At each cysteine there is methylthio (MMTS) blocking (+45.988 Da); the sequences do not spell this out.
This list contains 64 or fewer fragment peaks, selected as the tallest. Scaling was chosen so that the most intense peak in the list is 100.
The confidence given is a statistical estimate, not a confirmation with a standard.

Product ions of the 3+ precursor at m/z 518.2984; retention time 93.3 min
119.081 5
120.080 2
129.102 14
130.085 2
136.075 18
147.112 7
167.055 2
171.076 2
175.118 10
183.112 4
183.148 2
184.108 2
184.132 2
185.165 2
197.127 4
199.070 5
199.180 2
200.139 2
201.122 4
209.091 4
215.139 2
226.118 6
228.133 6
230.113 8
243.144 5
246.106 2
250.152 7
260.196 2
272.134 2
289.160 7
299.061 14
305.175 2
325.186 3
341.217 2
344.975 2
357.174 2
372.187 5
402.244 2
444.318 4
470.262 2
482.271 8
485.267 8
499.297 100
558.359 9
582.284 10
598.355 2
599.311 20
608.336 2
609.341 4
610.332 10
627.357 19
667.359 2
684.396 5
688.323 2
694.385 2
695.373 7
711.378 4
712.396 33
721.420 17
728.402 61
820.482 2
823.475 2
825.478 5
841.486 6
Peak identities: 175.118 (y1 +R) | 289.160 (y2 +N) | 402.244 (y3 +I) | 499.297 (y4 +P) | 250.152 (y4^2+) | 627.357 (y5 +Q) | 728.402 (y6 +T) | 841.486 (y7 +L) | 243.144 (b2 +NK) | 372.187 (b3 +E) | 485.267 (b4 +I) | 599.311 (b5 +N) | 712.396 (b6 +L) | 825.478 (b7 +L) | 272.134 (y2-NH3) | 482.271 (y4-NH3) | 610.332 (y5-NH3) | 711.378 (y6-NH3) | 823.475 (y7-H2O) | 226.118 (b2-NH3) | 582.284 (b5-NH3) | 694.385 (b6-H2O) | 695.373 (b6-NH3) | 684.396 (a6) | 197.127 (int LT-H2O) | 200.139 (int IN-CO) | 215.139 (int LT) | 228.133 (int IN) | 230.113 (int TQ) | 325.186 (int PIN) | 341.217 (int INL) | 357.174 (int EIN) | 470.262 (int EINL)
Hits:
- NKEINLLTQPINR, 0.99
PTMs: none | Chemical formula: C67H117N21O21 | Precursor error: +0.1 ppm | Share of listed intensity explained: 72% | Bond coverage: 11 of 12 | Source protein: Post-transcriptional regulator MKT1 (MKT1, P40850) | Protein's organism: Saccharomyces cerevisiae | Observed mass: 1551.873 Da

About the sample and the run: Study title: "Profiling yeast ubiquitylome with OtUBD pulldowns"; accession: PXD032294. The sample material stems from Saccharomyces cerevisiae. Recorded for this sample: material: whole cell lysate, affinity pulldown eluate; medium: YPD; time: mid-exponential phase. The proteins underwent trypsin digestion. MS/MS acquired on Q Exactive.